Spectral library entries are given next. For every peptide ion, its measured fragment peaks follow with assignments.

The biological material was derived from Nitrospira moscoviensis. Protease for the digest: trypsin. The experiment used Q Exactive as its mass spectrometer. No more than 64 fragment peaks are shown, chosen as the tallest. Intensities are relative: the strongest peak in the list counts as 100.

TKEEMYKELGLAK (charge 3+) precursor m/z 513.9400
110.071 (14)
120.080 (10)
129.102 (100) [y1-H2O+]
130.065 (3)
130.086 (17) [y1-NH3+]
136.075 (16) [Y immonium]
143.117 (4)
147.112 (24) [y1+]
155.117 (4)
171.112 (4)
173.128 (9)
175.118 (5)
185.128 (3)
195.112 (3)
197.128 (3)
199.179 (4)
200.139 (3) [y2-H2O+]
201.122 (6) [y2-NH3+]
203.101 (3)
212.021 (2)
212.139 (3) [b2-H2O+]
215.138 (6)
217.136 (5)
218.149 (10) [y2+]
230.150 (8) [b2+]
231.097 (8)
235.118 (5)
237.135 (2)
240.133 (3)
241.081 (2)
246.154 (6)
248.161 (3)
259.091 (8)
263.137 (3)
264.180 (3)
268.165 (4)
292.164 (3)
300.153 (3) [int ELG]
317.187 (4)
381.250 (2)
388.251 (8) [y4+]
390.132 (2) [int EEM]
440.244 (3)
445.235 (2)
461.270 (4) [y8++]
501.337 (7) [y5+]
526.794 (2) [y9++]
527.354 (17)
582.801 (3) [y10-NH3++]
598.393 (8)
612.369 (2) [y6-H2O+]
622.315 (3)
630.376 (8) [y6+]
638.320 (3)
646.825 (5) [y11-H2O++]
655.830 (5) [y11++]
727.420 (5)
758.470 (6) [y7+]
828.487 (7)
897.500 (2)
915.500 (5)
921.516 (6) [y8+]
922.538 (3)
983.561 (2)
Match probability: 99%

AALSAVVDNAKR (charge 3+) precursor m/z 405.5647
84.044 (12)
84.081 (19) [K-NH3 immonium]
86.097 (100) [L/I immonium]
87.056 (5) [N immonium]
101.071 (5)
102.054 (3)
110.071 (17)
111.117 (4)
112.087 (4) [R-NH3 immonium]
115.086 (34) [a2+]
120.080 (22)
125.107 (3)
129.102 (22)
130.065 (3)
130.086 (7)
131.081 (11) [int SA-CO]
136.075 (6)
143.081 (24) [b2+]
143.117 (14) [int AV-CO]
147.112 (9)
153.100 (3)
153.592 (4)
157.096 (4)
157.133 (10) [int AL-CO]
159.075 (12) [int SA]
171.113 (6) [int AV]
171.148 (7)
173.128 (13) [int LS-CO]
175.118 (26) [y1+]
183.112 (7) [int LS-H2O]
185.128 (5) [int AL]
185.164 (6)
199.179 (4)
201.122 (7) [int LS]
211.143 (4)
213.122 (6)
223.063 (10)
248.032 (5)
254.148 (11) [int ALS-H2O]
256.163 (3) [b3+]
258.144 (9) [int SAV]
262.149 (8)
266.046 (3)
272.160 (4) [int ALS]
299.059 (5)
301.042 (4)
303.212 (3) [y2+]
304.834 (3)
351.695 (11) [y6++]
389.843 (3)
401.229 (12) [y7++]
436.747 (3) [y8++]
470.405 (5)
480.261 (6) [y9++]
488.289 (17) [y4+]
603.320 (24) [y5+]
685.356 (3) [y6-NH3+]
702.386 (32) [y6+]
727.359 (4)
784.000 (3)
801.449 (8) [y7+]
836.198 (3)
872.475 (4) [y8+]
959.524 (4) [y9+]
Match probability: 99%